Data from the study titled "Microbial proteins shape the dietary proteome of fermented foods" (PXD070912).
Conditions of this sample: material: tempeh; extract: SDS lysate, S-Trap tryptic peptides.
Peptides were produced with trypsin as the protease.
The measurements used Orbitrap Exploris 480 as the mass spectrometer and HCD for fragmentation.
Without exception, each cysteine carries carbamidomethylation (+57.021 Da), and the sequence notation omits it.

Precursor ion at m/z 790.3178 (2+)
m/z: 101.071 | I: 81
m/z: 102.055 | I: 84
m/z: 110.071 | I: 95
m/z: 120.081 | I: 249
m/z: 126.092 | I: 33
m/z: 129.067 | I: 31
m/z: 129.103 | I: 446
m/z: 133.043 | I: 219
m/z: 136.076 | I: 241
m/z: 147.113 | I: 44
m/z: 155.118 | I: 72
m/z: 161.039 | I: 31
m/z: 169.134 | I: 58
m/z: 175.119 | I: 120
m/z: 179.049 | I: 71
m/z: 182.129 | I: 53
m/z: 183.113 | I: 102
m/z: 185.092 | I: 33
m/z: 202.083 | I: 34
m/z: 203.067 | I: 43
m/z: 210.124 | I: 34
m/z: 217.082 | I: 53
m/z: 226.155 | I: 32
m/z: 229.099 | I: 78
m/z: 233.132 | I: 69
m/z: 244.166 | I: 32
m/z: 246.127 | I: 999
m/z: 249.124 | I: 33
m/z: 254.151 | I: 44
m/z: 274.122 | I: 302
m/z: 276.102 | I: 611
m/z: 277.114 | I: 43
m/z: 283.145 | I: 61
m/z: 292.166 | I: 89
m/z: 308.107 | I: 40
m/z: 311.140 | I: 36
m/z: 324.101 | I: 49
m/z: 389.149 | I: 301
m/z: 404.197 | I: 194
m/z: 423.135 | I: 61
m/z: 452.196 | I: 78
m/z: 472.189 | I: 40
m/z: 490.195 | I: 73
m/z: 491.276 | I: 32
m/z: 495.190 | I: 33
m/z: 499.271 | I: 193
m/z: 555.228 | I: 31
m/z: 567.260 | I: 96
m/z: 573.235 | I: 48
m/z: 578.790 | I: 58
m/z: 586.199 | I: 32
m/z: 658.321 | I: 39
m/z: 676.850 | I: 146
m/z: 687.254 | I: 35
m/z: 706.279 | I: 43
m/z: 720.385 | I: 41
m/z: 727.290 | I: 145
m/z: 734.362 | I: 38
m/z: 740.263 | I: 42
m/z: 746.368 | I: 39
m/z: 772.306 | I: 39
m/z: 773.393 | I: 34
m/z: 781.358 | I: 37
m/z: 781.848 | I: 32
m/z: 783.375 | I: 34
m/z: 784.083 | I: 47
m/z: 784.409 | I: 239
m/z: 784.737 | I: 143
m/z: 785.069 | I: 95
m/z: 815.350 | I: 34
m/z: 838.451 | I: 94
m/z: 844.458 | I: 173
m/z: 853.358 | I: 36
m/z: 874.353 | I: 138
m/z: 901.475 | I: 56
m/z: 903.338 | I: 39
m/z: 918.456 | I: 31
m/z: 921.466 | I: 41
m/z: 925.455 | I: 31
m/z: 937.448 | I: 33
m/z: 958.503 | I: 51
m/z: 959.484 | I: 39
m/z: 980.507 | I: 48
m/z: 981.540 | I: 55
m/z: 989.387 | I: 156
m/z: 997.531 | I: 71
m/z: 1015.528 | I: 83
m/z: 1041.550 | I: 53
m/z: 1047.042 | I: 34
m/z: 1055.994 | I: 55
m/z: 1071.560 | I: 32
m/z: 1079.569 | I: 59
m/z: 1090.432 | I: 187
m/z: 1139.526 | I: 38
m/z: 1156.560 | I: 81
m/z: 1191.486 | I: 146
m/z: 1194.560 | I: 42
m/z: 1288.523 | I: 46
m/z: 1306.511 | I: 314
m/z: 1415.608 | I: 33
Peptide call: CLDTTDFCYKPC
Probability: 99%
Close rivals: none in contention
Modifications: only the fixed ones | Chemical formula: C66H98N16O23S3 | Calculated mass: 1578.6153 Da | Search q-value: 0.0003 | Specificity: one end was not made by the enzyme | Stretches of unproven order: C1-L2
Fragment ions: 246.127 a2 | 276.102 y2 | 1306.511 y10 | 274.122 b2 | 389.149 b3 | 120.081 immonium F | 136.076 immonium Y | 133.043 a1 | 404.197 y3 | 1090.432 y8 | 989.387 y7 | 1191.486 y9 | 727.290 y5 | 874.353 y6 | 567.260 y4 | 292.166 internal YK | 452.196 internal CYK | 490.195 b4 | 179.049 y1 | 423.135 internal DFC | 217.082 internal DT | 324.101 internal CY | 573.235 b5-18 | 472.189 b4-18 | 308.107 internal FC | 586.199 internal DFCY | 226.155 internal KP | 161.039 y1-18